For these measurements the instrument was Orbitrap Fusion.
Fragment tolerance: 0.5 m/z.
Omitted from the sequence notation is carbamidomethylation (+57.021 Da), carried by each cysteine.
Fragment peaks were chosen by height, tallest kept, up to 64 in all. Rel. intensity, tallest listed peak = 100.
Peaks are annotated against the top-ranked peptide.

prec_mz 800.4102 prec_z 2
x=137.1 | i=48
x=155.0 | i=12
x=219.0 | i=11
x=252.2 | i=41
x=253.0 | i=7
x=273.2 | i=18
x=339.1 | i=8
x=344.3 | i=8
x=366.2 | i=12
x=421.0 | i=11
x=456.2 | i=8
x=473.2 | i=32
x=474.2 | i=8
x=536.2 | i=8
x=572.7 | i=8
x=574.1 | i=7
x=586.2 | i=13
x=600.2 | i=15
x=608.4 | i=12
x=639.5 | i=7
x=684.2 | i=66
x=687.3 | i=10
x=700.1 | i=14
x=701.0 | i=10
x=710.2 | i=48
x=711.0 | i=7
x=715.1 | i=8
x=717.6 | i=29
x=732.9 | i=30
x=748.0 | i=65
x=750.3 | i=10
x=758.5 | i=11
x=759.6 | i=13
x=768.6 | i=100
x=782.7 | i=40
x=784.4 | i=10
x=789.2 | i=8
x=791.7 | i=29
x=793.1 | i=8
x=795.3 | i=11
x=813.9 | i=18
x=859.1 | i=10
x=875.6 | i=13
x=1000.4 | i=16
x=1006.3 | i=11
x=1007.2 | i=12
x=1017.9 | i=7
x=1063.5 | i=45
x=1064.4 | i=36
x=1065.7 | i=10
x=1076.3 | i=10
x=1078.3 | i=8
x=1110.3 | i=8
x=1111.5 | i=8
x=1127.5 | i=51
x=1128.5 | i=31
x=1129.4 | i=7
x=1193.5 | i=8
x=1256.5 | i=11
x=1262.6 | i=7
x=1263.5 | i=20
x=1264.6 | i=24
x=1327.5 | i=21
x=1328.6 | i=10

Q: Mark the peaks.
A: {"y1-H2O": 137.1, "y1": 155.0, "y2": 252.2, "b2": 273.2, "y3": 339.1, "b3": 344.3, "b4-NH3": 456.2, "b4": 473.2, "b4 M+1": 474.2, "y5": 600.2, "b6-H2O": 639.5, "prec-H2O++": 791.7, "b9": 1000.4, "y10": 1127.5, "y10 M+1": 1128.5, "y11": 1256.5, "y12": 1327.5, "y12 M+1": 1328.6}

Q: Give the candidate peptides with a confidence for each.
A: {"K[+8.0142]K[+8.0142]AEPSEVDM[+15.9949]NSPK[+8.0142]": "very strong"}

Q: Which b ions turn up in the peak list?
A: b2, b3, b4 and b9.

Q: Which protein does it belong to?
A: Nucleolar RNA helicase 2 (DDX21, Q9NR30), residues 60 to 73.

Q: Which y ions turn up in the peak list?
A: y1, y2, y3, y5, y10, y11 and y12.

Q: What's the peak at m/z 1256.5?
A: m/z 1256.5 is y11: the last 11 residues (EPSEVDMNSPK), charge 1+.